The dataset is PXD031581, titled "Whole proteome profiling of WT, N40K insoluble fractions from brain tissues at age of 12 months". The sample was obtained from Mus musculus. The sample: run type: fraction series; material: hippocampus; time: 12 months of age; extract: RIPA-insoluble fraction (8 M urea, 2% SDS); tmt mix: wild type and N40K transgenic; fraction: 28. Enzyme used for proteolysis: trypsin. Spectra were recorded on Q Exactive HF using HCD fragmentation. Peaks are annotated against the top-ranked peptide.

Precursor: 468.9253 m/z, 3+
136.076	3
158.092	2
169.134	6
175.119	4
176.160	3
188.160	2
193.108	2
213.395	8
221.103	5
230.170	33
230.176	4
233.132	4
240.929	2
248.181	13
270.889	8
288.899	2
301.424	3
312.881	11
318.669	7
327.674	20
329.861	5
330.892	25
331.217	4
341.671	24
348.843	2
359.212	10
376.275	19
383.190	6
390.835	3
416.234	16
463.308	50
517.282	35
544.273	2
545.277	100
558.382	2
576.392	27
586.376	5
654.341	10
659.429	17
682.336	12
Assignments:
ion	m/z
y1	376.28
y2	463.31
y3	576.39
b1	359.21
b2	416.23
b3	545.28
b4	682.34
b4++	341.67
y3-H2O	558.38
y4-CH4SO	659.43
a1	331.22
a3	517.28
a4	654.34
tag ion	230.17
Candidate sequences:
1. [TMT6plex]-EGEHM[Oxidation]LSK[TMT6plex] | 0.99
Chemical formula: C54[13C]8H103N13[15N]2O19S; Precursor mass error: +4.0 ppm; Explained intensity: 69%; Backbone bonds with an ion: 7 of 7; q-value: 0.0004; From protein: Synaptojanin-1 (Synj1, Q8CHC4); Protein positions: 306-313; Stretches of unproven order: none